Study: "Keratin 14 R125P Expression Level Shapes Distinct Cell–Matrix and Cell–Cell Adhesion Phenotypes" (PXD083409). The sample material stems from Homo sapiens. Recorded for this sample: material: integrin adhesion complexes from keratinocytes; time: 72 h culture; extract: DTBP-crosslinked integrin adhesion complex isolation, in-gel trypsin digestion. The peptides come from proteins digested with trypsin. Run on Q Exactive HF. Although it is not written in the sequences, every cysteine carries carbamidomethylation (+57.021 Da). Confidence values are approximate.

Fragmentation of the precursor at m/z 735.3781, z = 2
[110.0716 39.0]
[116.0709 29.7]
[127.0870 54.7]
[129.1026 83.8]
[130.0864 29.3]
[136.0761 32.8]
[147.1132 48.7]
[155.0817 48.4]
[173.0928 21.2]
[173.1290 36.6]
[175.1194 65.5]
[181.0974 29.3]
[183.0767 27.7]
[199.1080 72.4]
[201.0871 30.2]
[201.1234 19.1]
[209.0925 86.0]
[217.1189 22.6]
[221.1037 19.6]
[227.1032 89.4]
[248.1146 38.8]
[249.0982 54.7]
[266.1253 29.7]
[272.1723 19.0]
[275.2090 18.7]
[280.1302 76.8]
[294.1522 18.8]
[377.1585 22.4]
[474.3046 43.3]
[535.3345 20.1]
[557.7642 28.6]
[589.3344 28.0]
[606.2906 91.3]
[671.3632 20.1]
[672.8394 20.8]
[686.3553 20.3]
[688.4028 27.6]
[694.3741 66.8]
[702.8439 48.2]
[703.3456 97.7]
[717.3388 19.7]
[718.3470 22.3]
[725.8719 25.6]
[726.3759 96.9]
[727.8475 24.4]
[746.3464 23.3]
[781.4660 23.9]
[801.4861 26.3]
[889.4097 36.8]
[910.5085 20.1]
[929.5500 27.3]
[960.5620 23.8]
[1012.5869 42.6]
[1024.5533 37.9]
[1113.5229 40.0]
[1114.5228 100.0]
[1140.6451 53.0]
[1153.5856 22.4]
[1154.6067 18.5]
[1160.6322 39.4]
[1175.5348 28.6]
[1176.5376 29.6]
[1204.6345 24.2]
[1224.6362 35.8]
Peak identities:
imm(H) 110.0716
y1 175.1194
b2-H2O 248.1146
b2-NH3 249.0982
b2 266.1253
b3-NH3 377.1585
y4 474.3046
y5 589.3344
y11++ 671.3632
y6 688.4028
prec-H2O++ 726.3759
y7 801.4861
y8 929.5500
y9-CH4SO 1012.5869
y10-CH4SO 1140.6451
y10 1204.6345
What it could be:
- QHQM[+15.9949]QLVDSIVR - 99%
Formula: C61H104N20O20S; Calculated monoisotopic mass: 1468.7456 Da; Precursor error: -2.7 ppm; Share of listed intensity explained: 25%; Cleavages seen: 8 of 11; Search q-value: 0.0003; Protein: Nucleoprotein TPR (TPR, P12270); Observed mass: 1468.742 Da